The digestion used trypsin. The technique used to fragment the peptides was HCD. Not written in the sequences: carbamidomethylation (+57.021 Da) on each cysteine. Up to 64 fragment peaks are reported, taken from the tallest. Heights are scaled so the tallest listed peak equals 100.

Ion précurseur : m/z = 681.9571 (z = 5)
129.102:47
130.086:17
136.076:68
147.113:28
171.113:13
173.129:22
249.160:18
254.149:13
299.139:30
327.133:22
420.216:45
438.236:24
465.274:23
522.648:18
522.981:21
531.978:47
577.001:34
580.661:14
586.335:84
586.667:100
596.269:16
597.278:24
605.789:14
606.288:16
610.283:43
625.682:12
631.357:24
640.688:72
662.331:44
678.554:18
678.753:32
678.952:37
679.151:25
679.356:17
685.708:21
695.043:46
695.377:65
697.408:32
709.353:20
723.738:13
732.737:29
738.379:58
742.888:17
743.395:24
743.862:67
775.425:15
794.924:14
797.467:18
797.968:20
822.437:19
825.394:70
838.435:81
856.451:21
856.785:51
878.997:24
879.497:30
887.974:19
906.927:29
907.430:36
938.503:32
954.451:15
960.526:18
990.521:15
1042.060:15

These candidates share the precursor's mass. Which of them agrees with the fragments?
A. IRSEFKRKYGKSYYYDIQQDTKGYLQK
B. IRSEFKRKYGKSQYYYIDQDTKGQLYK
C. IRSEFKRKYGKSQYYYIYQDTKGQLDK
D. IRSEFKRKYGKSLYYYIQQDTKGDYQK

D = IRSEFKRKYGKSLYYYIQQDTKGDYQK.

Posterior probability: 99%
What each peak is:
  147.113 y1
  438.236 y3
  610.283 y5
  738.379 y6
  420.216 y7²⁺
  954.451 y8
  605.789 y10²⁺
  662.331 y11²⁺
  743.862 y12²⁺
  825.394 y13²⁺
  906.927 y14²⁺
  697.408 b11²⁺
  465.274 b11³⁺
  797.467 b13²⁺
  531.978 b13³⁺
  878.997 b14²⁺
  586.335 b14³⁺
  960.526 b15²⁺
  640.688 b15³⁺
  1042.060 b16²⁺
  695.043 b16³⁺
  732.737 b17³⁺
  775.425 b18³⁺
  856.451 b20³⁺
  129.102 y1-H2O
  130.086 y1-NH3
  597.278 y10-NH3²⁺
  678.554 precursor-NH3⁵⁺
  299.139 internal-YY-CO
  327.133 internal-YY
  136.076 imm Y
  586.667 b14³⁺ isotope
  606.288 y10²⁺ isotope
  678.753 precursor-NH3⁵⁺ isotope
  678.952 precursor-NH3⁵⁺ 2nd isotope
  679.151 precursor-NH3⁵⁺ 3rd isotope
  695.377 b16³⁺ isotope
  797.968 b13²⁺ isotope
  856.785 b20³⁺ isotope
  879.497 b14²⁺ isotope
  907.430 y14²⁺ isotope